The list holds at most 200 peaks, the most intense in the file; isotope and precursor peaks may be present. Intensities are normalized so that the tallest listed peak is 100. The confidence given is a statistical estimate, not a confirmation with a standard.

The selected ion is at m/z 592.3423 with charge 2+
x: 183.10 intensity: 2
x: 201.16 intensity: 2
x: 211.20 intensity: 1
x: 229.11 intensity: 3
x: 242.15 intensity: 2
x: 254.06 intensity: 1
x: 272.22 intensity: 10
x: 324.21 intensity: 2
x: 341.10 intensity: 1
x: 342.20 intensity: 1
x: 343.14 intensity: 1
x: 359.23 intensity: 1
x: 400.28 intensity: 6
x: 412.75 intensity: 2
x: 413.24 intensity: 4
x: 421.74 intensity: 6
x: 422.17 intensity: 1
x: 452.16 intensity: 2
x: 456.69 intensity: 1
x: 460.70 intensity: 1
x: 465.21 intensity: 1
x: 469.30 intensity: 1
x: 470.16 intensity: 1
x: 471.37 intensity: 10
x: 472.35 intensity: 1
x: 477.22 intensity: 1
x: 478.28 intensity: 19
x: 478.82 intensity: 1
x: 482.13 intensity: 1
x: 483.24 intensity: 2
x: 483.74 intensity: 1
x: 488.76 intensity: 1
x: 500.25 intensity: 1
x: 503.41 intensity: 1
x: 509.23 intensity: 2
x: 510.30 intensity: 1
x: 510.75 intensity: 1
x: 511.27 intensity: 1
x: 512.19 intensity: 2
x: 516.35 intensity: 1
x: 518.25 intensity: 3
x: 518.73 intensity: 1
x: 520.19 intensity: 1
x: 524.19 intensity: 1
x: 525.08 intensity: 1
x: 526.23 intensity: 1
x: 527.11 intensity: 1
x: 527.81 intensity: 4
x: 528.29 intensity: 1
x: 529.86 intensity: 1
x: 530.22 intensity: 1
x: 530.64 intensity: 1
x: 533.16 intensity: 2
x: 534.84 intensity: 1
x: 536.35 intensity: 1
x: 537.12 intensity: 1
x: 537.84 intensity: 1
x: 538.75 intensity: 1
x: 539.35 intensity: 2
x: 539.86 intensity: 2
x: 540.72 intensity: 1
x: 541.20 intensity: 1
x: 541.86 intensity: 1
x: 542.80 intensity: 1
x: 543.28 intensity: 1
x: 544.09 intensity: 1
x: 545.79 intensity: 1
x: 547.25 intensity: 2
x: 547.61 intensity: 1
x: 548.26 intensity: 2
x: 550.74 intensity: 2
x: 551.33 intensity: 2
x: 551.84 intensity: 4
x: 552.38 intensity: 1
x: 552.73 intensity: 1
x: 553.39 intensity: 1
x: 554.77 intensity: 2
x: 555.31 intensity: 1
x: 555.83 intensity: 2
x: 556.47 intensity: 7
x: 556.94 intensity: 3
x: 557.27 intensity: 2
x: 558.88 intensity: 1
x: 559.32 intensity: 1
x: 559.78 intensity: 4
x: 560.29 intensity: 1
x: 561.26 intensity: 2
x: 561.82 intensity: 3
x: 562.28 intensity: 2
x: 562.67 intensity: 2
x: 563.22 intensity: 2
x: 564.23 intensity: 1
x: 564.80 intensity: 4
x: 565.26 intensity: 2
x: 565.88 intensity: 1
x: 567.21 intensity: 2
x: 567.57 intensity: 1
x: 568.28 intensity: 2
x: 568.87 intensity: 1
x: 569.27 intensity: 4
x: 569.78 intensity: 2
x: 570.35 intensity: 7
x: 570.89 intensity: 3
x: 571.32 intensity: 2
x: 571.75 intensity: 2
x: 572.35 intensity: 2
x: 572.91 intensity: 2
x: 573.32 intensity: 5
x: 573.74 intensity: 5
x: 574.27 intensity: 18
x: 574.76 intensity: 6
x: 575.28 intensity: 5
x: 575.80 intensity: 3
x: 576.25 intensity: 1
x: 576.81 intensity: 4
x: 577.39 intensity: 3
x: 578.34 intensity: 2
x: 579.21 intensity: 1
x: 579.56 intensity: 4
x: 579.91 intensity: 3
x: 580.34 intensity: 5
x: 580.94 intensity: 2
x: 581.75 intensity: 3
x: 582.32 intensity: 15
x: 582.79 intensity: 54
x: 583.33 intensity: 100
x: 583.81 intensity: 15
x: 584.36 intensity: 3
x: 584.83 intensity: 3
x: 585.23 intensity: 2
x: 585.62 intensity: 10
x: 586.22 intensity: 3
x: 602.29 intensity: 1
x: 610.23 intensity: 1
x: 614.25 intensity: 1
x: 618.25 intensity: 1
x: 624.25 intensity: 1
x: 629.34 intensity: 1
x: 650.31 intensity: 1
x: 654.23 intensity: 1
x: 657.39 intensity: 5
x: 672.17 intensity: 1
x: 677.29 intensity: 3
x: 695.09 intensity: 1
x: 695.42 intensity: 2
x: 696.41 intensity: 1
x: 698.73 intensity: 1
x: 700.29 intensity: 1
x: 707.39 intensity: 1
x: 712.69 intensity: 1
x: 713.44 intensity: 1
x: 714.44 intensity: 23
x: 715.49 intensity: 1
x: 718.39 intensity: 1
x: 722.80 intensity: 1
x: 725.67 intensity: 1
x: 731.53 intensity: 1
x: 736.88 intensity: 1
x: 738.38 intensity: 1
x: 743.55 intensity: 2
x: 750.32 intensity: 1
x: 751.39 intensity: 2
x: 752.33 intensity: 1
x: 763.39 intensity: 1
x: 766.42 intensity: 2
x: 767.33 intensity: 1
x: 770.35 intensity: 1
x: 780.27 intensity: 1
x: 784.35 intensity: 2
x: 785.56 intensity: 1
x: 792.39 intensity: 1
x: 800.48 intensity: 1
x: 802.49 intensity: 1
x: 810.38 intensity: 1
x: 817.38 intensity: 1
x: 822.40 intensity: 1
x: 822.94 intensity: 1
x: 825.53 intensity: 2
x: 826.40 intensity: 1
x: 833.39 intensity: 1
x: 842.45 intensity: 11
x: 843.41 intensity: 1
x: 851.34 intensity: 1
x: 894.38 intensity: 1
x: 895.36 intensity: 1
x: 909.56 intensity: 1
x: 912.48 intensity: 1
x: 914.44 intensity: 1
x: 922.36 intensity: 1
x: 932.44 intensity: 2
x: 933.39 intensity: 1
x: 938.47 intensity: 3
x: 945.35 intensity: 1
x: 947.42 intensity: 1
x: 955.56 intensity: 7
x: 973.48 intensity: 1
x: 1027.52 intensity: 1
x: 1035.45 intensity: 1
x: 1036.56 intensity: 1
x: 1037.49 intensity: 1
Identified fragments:
229.11 b(2)
272.22 y(2)
400.28 y(3)
421.74 y(8)++
471.37 y(4)
472.35 y(4) iso1
478.28 y(9)++
509.23 b(5)-H2O
527.81 y(10)++
570.35 y(5)
583.33 precursor-H2O++
657.39 y(6)
714.44 y(7)
715.49 y(7) iso1
766.42 b(8)-H2O
767.33 b(8)-H2O iso1
825.53 y(8)-NH3
826.40 y(8)-NH3 iso1
842.45 y(8)
843.41 y(8) iso1
955.56 y(9)
Likeliest peptide: EVLQGSVAKPR, confident, 99%
Calculated monoisotopic mass: 1182.6721 Da
Precursor mass error: -1.7 ppm
Matched intensity: 36%
Backbone bonds with an ion: 9 of 10
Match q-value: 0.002
Observed mass: 1182.670 Da
Stretches of unproven order: P10-R11

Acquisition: Chloroform/methanol/water homogenization, SDS-PAGE, each lane cut into 10 sections, in-gel DTT/iodoacetamide reduction-alkylation and trypsin digestion; nanoLC C18 PepMap 90 min gradient, Orbitrap Fusion, ion-trap CID MS2 top-speed. The proteins had been digested by trypsin. Fragment m/z values are accurate only to about 0.5.